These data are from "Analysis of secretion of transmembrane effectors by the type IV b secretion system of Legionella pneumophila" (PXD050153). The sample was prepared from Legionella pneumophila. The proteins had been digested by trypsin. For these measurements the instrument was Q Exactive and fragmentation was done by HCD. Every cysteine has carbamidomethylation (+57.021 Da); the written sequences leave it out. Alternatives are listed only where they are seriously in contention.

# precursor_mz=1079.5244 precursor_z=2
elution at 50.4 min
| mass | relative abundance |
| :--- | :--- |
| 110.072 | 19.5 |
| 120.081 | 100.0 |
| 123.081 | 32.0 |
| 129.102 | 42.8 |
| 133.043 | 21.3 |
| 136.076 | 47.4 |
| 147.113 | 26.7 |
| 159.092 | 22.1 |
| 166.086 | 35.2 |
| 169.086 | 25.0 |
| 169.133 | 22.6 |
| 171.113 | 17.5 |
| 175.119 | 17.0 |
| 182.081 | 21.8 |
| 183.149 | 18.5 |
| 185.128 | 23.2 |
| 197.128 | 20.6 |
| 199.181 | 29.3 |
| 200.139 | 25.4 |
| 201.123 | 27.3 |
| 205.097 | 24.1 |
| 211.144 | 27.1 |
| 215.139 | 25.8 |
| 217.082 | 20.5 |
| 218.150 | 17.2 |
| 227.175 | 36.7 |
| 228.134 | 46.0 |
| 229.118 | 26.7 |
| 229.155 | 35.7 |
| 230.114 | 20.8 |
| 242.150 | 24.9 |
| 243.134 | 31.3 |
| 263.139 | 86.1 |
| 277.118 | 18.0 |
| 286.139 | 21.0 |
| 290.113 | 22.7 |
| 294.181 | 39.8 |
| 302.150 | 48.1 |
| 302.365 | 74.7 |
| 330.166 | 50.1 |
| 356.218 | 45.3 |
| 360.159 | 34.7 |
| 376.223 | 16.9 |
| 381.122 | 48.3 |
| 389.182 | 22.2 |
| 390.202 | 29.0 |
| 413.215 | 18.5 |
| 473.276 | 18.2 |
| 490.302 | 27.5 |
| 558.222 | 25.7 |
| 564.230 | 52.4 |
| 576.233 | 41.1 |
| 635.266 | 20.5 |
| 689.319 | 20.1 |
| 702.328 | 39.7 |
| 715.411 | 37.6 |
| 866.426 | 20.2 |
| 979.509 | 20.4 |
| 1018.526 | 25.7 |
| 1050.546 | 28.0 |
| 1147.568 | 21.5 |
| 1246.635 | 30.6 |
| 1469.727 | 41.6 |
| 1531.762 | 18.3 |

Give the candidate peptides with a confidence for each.
TDLMDIYQQALENDTIFK
Assignment confidence: 99%

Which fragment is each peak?
120.081 (imm F), 129.102 (y1-H2O), 136.076 (imm Y), 147.113 (y1), 217.082 (b2), 294.181 (y2), 330.166 (b3), 360.159 (internal DLM), 490.302 (y4-H2O), 558.222 (b5-H2O), 576.233 (b5), 689.319 (b6), 866.426 (y7), 979.509 (y8), 1050.546 (y9), 1469.727 (y12)

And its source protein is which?
TolC family outer membrane protein (JBK99_12875, A0A378KD96), residues 21 to 38; it is shared, with other genes numbering 4.

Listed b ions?
b2, b3, b5 and b6.